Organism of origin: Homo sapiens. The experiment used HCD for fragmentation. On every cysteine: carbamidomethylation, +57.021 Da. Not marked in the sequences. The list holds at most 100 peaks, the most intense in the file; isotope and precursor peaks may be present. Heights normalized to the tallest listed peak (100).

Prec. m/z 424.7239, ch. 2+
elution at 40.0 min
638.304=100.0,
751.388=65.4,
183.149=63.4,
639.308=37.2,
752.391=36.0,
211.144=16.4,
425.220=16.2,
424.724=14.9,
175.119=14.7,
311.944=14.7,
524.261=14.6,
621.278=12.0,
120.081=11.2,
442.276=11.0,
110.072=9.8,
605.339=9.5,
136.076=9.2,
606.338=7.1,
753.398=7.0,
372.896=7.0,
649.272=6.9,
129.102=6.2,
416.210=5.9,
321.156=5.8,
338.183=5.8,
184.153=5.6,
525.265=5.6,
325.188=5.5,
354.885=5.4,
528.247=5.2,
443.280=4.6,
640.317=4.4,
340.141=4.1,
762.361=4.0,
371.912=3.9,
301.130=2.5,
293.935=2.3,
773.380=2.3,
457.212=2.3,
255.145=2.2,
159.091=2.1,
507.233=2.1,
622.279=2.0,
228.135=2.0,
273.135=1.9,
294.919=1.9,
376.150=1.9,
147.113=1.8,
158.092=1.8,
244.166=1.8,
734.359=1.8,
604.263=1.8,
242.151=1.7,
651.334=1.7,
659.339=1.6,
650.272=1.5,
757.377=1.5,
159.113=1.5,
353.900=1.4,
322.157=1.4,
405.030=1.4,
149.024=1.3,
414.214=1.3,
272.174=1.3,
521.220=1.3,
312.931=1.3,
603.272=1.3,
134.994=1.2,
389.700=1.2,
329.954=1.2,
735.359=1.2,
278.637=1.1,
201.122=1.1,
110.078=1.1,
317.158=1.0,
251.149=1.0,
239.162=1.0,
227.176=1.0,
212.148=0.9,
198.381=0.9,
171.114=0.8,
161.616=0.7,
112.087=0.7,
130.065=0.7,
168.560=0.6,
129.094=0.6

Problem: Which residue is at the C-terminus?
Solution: That is arginine (R).

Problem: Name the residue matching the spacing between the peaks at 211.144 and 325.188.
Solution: A difference of 114.044 is observed; it matches asparagine (N), residue mass 114.043.

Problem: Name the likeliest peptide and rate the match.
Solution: PLNWYR (prob. 99%)

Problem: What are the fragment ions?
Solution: imm(R-NH3) = 112.087, imm(Y) = 136.076, y1-NH3 = 158.092, imm(W) = 159.091, y1 = 175.119, a2 = 183.149, a2 iso1 = 184.153, b2 = 211.144, b2 iso1 = 212.148, int(LN) = 228.135, int(NW-CO) = 273.135, int(NW) = 301.130, y2-NH3 = 321.156, y2-NH3 iso1 = 322.157, b3 = 325.188, y2 = 338.183, int(LNW) = 414.214, p-NH3 2+ = 416.210, p 2+ = 424.724, y3-NH3 = 507.233, y3 = 524.261, y3 iso1 = 525.265, y4-NH3 = 621.278, y4-NH3 iso1 = 622.279, y4 = 638.304, y4 iso1 = 639.308, y4 iso2 = 640.317, y5-NH3 = 734.359, y5-NH3 iso1 = 735.359, y5 = 751.388, y5 iso1 = 752.391, y5 iso2 = 753.398

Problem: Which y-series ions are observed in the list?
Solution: y1, y2, y3, y4 and y5.

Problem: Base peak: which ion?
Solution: The peak at m/z 638.304 belongs to y4, i.e. the last 4 residues (NWYR), charge 1+.